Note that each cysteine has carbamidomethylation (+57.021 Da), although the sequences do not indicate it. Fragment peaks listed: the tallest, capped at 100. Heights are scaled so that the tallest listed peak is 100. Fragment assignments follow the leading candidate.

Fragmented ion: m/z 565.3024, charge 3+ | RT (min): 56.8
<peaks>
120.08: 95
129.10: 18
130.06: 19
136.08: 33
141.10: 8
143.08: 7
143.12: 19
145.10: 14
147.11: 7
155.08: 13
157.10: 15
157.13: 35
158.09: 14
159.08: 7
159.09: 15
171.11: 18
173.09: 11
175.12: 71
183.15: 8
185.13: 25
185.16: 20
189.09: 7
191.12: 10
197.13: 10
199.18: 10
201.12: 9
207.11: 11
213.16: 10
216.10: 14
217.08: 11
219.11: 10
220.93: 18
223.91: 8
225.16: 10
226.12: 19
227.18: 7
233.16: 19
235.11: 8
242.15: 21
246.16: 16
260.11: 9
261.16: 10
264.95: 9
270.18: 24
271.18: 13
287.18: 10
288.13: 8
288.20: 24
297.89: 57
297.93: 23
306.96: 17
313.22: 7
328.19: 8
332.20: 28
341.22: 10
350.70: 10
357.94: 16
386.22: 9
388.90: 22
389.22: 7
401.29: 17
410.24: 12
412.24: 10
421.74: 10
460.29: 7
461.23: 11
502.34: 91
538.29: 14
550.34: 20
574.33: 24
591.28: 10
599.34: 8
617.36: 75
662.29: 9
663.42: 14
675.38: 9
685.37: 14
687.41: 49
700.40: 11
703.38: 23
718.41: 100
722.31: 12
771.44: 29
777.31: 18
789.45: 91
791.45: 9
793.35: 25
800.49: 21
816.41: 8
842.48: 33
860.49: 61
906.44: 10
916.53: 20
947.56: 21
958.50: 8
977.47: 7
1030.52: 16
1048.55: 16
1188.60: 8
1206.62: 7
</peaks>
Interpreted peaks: 120.08 F immonium, 129.10 a(2), 143.08 int(AA), 143.12 int(GL-CO), 145.10 int(AT-CO), 155.08 int(AT-H2O), 157.10 b(2), 157.13 int(LA-CO), 158.09 y(1)-NH3, 159.08 int(SA), 171.11 int(GL), 173.09 int(AT), 175.12 y(1), 185.13 int(LA), 189.09 int(TD-CO), 191.12 int(AF-CO), 199.18 int(LL-CO), 207.11 int(FS-CO), 216.10 int(SAG), 217.08 int(TD), 219.11 int(AF), 227.18 int(LL), 235.11 int(FS), 242.15 int(GLA), 260.11 int(AGM), 270.18 b(3), 271.18 y(2)-NH3, 288.20 y(2), 313.22 a(4), 332.20 int(LAF), 341.22 b(4), 350.70 y(6)-H2O^2, 386.22 y(7)-H2O^2, 389.22 int(GLAF), 401.29 y(3), 421.74 y(8)-H2O^2, 502.34 y(4), 617.36 y(5), 675.38 a(8), 685.37 b(8)-H2O, 700.40 y(6)-H2O, 703.38 b(8), 718.41 y(6), 771.44 y(7)-H2O, 789.45 y(7), 816.41 b(9)-H2O, 842.48 y(8)-H2O, 860.49 y(8), 1048.55 y(10), 1188.60 y(12)-H2O, 1206.62 y(12)
Sequence: VGLAFSAGMAATDTLLR (secure, 99%)
PTMs: none | Molecular formula: C74H124N20O23S | Bond coverage: 14 of 16 | Precursor neutral mass: 1692.885 Da

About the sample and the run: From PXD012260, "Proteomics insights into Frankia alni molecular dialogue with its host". This one is from Frankia alni ACN14a. Experimental condition: strain: ACN14a. The protein sample was treated with trypsin for digestion. Instrument = Q Exactive.